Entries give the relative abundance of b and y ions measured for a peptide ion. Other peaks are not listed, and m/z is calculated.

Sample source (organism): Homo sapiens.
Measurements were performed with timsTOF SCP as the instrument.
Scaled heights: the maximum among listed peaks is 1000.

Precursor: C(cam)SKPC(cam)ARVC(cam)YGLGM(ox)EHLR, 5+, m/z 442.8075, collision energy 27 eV
213.135; 1000 y3²⁺
288.203; 442 y2
376.165; 428 b3
379.684; 578 y6²⁺
425.262; 604 y3
464.737; 864 y8²⁺
473.218; 532 b4
554.305; 377 y4
560.246; 409 b9²⁺
701.340; 234 y5
758.361; 370 y6
869.403; 331 y14²⁺

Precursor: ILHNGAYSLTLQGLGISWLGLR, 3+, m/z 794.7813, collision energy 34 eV
458.309; 725 y4
536.319; 283 y10²⁺
606.336; 457 b6
644.388; 551 y5
656.356; 622 b12²⁺
684.867; 1000 b13²⁺
731.420; 378 y6
769.399; 354 b7
844.504; 819 y7
901.525; 559 y8
1071.631; 244 y10
1183.647; 362 b11

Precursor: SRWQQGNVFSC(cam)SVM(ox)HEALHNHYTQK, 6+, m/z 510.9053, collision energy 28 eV
244.140; 728 b2
376.219; 576 y3
429.204; 880 b7²⁺
430.220; 360 b3
478.738; 688 b8²⁺
558.278; 312 b4
676.341; 752 y5
686.337; 952 b5
790.384; 272 y6
855.904; 1000 y14²⁺

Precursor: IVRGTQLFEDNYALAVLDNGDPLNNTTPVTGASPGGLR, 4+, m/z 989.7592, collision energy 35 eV
499.299; 333 y5
506.283; 1000 y11²⁺
586.331; 163 y6
657.368; 751 y7
664.352; 399 y14²⁺
714.389; 425 y8
754.381; 425 b13²⁺
815.437; 301 y9
846.441; 471 b15²⁺
895.975; 451 b16²⁺
952.517; 150 b17²⁺
1010.031; 425 b18²⁺
1011.558; 765 y11
1095.563; 72 b20²⁺
1153.077; 471 b21²⁺
1621.820; 386 b30²⁺

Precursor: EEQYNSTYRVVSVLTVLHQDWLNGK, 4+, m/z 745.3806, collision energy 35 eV
318.177; 633 y3
499.246; 725 y8²⁺
617.341; 342 y5
712.388; 625 y12²⁺
761.922; 650 y13²⁺
805.438; 1000 y14²⁺
1110.569; 400 y9

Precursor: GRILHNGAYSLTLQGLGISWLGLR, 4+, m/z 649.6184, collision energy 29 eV
345.224; 491 y3
458.309; 759 y4
535.281; 589 b10²⁺
591.823; 562 b11²⁺
600.348; 893 y11²⁺
642.346; 696 b12²⁺
644.388; 1000 y5
698.888; 562 b13²⁺
731.420; 956 y6
762.918; 107 b14²⁺
791.428; 616 b15²⁺
819.458; 491 b8
844.504; 455 y7
876.481; 714 b17²⁺
901.525; 268 y8
933.023; 447 b18²⁺
1014.609; 581 y9
1071.631; 250 y10

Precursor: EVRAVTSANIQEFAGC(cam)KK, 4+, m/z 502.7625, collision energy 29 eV
275.208; 241 y2
372.206; 323 b7²⁺
385.219; 306 b3
407.725; 399 b8²⁺
420.208; 316 y7²⁺
435.238; 210 y3
456.257; 330 b4
464.746; 302 b9²⁺
484.237; 268 y8²⁺
492.260; 285 y4
521.288; 86 b10²⁺
540.779; 519 y9²⁺
555.325; 1000 b5
563.297; 612 y5
597.800; 192 y10²⁺
633.319; 141 y11²⁺
656.373; 302 b6
676.835; 306 y12²⁺
710.365; 196 y6
743.405; 344 b7
814.442; 230 b8
839.408; 440 y7
928.485; 275 b9
931.465; 213 b17²⁺
967.467; 344 y8
1041.569; 182 b10
1080.551; 172 y9
1194.594; 127 y10

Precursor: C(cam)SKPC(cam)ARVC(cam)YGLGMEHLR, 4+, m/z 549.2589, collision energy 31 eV
248.070; 257 b2
288.203; 464 y2
343.176; 249 y5²⁺
371.687; 461 y6²⁺
376.165; 182 b3
425.262; 1000 y3
428.229; 252 y7²⁺
456.740; 217 y8²⁺
480.231; 214 b8²⁺
538.271; 346 y9²⁺
554.305; 260 y4
560.246; 523 b9²⁺
641.778; 383 b10²⁺
670.289; 579 b11²⁺
685.345; 619 y5
726.831; 236 b12²⁺
742.366; 619 y6
755.342; 180 b13²⁺
781.390; 233 y13²⁺
820.862; 129 b14²⁺
855.451; 169 y7
861.405; 241 y14²⁺
885.383; 182 b15²⁺
909.932; 220 y15²⁺
912.472; 78 y8
959.455; 225 b8

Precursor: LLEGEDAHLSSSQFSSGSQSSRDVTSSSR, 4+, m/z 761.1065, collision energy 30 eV
227.175; 525 b2
684.326; 1000 b13²⁺
757.860; 861 b14²⁺
837.888; 713 y16²⁺
1032.465; 723 y20²⁺

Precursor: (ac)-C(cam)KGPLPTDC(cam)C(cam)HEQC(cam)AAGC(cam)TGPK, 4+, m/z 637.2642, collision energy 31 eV
301.187; 848 y3
562.265; 684 y5
619.287; 658 y6
690.324; 304 y7
738.295; 1000 y13²⁺
761.361; 949 y8
893.344; 924 b14²⁺
921.392; 544 y9
1049.450; 570 y10

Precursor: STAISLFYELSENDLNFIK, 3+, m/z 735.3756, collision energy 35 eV
373.208; 510 b4
460.240; 451 b5
521.308; 990 y4
573.324; 520 b6
634.392; 422 y5
720.393; 1000 b7
749.419; 667 y6
863.462; 500 y7
883.456; 422 b8
992.505; 461 y8
1012.499; 520 b9
1079.537; 559 y9
1192.621; 245 y10

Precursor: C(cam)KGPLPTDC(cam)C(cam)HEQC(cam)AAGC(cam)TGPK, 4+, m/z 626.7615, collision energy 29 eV
556.291; 775 b5
619.287; 265 y6
690.324; 490 y7
738.295; 490 y13²⁺
761.361; 286 y8
875.824; 888 y15²⁺
926.347; 643 y16²⁺
974.874; 1000 y17²⁺

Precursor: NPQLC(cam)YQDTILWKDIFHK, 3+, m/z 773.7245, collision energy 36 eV
340.162; 793 b3
453.246; 471 b4
613.276; 661 b5
708.388; 1000 y11²⁺
853.949; 694 y13²⁺
973.525; 570 y7
990.506; 859 y15²⁺
1054.535; 355 y16²⁺